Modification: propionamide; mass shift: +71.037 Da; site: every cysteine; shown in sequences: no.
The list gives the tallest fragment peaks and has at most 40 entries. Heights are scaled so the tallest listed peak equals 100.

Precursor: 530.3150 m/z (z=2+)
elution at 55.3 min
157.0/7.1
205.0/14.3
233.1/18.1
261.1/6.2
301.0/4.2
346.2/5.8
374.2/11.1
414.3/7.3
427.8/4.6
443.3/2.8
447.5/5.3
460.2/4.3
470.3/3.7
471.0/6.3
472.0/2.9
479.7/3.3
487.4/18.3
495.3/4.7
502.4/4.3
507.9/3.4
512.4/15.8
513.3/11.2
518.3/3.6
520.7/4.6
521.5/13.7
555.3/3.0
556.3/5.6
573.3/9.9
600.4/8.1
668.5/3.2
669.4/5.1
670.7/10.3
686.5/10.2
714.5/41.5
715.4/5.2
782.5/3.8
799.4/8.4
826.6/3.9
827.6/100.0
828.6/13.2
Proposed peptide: TMINILLNK (confident, 99%)
Calculated mass: 1058.6158 Da
Precursor error: -0.3 ppm
Explained intensity: 77%
Cleavages seen: 6 of 8
Stretches of unproven order: T1-M2, N8-K9
Annotated peaks: y2 (261.1); y3 (374.2); y4 (487.4); y5 (600.4); y6 (714.5); y7 (827.6); y7²⁺ (414.3); b2 (233.1); b3 (346.2); b4 (460.2); b5 (573.3); b6 (686.5); b7 (799.4); y4-NH3 (470.3); b4-NH3 (443.3); b5-H2O (555.3); b5-NH3 (556.3); b6-H2O (668.5); b6-NH3 (669.4); b7-NH3 (782.5); a2 (205.0); parent-H2O²⁺ (521.5); y6+i (715.4); y7+i (828.6)

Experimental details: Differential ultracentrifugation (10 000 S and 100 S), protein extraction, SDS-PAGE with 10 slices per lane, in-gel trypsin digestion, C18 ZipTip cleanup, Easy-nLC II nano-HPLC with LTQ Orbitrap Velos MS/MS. Recorded for this sample: run type: fraction series; organism: Methanosaeta and Candidatus Velamenicoccus archaeovorus (enrichment culture); material: cells; medium: methanogenic medium with limonene as carbon source; extract: 10 000 S pellet (10kS cells); fraction: gel slice 04. Proteolysis was carried out with trypsin. Peptides were fragmented with CID and the spectra were recorded on LTQ Orbitrap Velos. Low-resolution MS/MS; allow 0.5 m/z on fragment masses.